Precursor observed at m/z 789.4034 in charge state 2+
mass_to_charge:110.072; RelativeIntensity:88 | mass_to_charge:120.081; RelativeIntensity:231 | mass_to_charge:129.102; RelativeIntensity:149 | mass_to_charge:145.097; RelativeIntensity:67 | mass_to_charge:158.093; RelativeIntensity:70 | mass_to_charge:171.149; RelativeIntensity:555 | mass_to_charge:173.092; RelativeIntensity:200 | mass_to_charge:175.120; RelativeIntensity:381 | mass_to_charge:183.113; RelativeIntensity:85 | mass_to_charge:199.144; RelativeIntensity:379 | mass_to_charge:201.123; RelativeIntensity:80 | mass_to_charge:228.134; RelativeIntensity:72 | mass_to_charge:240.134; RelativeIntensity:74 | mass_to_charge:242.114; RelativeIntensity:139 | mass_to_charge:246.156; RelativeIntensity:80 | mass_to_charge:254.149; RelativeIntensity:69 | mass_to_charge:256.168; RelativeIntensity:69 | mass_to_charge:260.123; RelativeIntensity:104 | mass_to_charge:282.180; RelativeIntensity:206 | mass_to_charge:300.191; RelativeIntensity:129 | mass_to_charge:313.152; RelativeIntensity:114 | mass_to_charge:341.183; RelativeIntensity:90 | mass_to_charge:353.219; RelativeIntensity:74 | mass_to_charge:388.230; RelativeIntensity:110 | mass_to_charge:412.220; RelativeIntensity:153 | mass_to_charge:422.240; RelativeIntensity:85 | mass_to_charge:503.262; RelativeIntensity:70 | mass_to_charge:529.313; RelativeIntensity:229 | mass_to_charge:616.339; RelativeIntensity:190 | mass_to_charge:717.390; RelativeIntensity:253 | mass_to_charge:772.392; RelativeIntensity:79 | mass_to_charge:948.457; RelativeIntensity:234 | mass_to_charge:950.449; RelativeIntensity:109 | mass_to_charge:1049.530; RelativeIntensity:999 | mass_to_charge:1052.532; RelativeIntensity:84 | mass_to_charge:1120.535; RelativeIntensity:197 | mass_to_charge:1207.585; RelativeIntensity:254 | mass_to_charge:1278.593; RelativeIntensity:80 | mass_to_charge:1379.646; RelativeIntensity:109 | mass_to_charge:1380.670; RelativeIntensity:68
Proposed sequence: VVTASATC(cam)ATSPSVAR
Match confidence: confident
Calculated mass: 1576.7879 Da | Error: +2.7 ppm | Bond coverage: 10 of 15 | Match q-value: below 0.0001 | From protein: N-acetyltransferase YedL (L490_2068, A0ABR4RAC6) | Organism: Bordetella bronchiseptica
Fragment assignments:
mz,ion
145.097,int. TA-CO
158.093,y1-NH3
171.149,a2
173.092,int. TA
175.120,y1
183.113,int. VT-H2O
199.144,b2
201.123,int. VT
242.114,int. TAS-H2O
246.156,y2
260.123,int. TAS
282.180,b3-H2O
300.191,b3
353.219,b4-H2O
529.313,y5
616.339,y6
717.390,y7
948.457,y9
1120.535,y11
1207.585,y12
1278.593,y13
1379.646,y14

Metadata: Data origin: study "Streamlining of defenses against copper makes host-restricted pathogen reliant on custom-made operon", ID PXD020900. The sample originates from Bordetella bronchiseptica. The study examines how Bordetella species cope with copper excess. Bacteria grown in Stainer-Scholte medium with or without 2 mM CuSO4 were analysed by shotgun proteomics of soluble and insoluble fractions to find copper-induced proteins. Sample details: material: cells; medium: Stainer-Scholte medium. Peptides were generated by digestion with trypsin. The mass spectrometer was Q Exactive.